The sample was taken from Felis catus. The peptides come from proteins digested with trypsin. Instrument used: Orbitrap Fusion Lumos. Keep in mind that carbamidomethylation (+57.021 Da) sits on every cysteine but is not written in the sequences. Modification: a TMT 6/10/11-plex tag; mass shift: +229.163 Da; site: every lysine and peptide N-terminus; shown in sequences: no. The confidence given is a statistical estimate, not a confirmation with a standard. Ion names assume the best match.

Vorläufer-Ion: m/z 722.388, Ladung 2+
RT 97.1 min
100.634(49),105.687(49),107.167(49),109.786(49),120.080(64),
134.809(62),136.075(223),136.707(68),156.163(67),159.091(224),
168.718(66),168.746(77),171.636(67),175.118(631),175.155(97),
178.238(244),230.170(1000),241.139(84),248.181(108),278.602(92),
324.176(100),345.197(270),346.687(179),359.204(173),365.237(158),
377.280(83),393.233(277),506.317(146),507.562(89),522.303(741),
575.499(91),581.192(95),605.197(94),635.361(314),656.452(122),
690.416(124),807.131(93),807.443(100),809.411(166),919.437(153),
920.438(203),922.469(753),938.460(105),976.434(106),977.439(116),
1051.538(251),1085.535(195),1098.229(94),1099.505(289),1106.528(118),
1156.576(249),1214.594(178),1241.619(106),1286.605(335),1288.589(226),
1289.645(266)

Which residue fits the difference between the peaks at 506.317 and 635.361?
Observed 129.044, residue mass 129.043, matched to glutamate (E).

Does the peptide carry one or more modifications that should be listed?
Nope.

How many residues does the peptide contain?
Number of residues: 10.

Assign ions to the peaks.
136.075 -> immonium Y | 175.118 -> y1+ | 230.170 -> tag ion | 365.237 -> a1+ | 393.233 -> b1+ | 506.317 -> b2+ | 522.303 -> y4+ | 635.361 -> b3+ | 807.443 -> b5+ | 809.411 -> y7+ | 920.438 -> y8-H2O+ | 922.469 -> b6+ | 938.460 -> y8+ | 1051.538 -> y9+ | 1085.535 -> b7+ | 1156.576 -> b8+

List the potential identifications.
- YLETADYAIR | 0.99

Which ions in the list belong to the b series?
b1, b2, b3, b5, b6, b7 and b8.